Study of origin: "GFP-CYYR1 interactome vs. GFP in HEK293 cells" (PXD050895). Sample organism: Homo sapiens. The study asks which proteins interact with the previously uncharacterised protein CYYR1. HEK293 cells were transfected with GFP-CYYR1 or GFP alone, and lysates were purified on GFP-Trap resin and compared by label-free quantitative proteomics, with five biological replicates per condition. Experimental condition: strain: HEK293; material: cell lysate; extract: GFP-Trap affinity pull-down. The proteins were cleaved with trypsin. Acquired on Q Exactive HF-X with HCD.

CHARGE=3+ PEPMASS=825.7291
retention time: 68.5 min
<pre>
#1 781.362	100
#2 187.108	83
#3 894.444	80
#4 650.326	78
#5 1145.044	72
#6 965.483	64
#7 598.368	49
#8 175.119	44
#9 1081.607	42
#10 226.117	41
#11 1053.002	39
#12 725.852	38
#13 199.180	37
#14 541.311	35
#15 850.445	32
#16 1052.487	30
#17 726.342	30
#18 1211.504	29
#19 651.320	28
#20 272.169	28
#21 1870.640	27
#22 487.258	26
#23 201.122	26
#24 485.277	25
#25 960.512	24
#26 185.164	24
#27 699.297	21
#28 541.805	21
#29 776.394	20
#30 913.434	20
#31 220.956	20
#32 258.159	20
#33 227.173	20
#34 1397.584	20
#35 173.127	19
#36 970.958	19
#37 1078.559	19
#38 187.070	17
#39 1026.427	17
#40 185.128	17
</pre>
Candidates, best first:
1. SVGQYDNRGSFGELALMYNTPR [99%]
Mods: none | Chemical formula: C107H163N31O35S | Monoisotopic mass: 2474.1649 Da | Backbone bonds with an ion: 11 of 21 | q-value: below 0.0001 | Organism: Homo sapiens | Residues the ladder does not order: S1-V2, G3-Q4, D6-E13, N19-T20
Marked peaks:
y1: 175.119
internal-LA: 185.128
internal-GE: 187.070
b2: 187.108
b3-H2O: 226.117
y2: 272.169
y4: 487.258
y5: 650.326
b13++: 699.297
y6: 781.362
y7: 894.444
b17++: 913.434
y8: 965.483
y17++: 970.958
y18++: 1052.487
y9: 1078.559
y20++: 1145.044
b13: 1397.584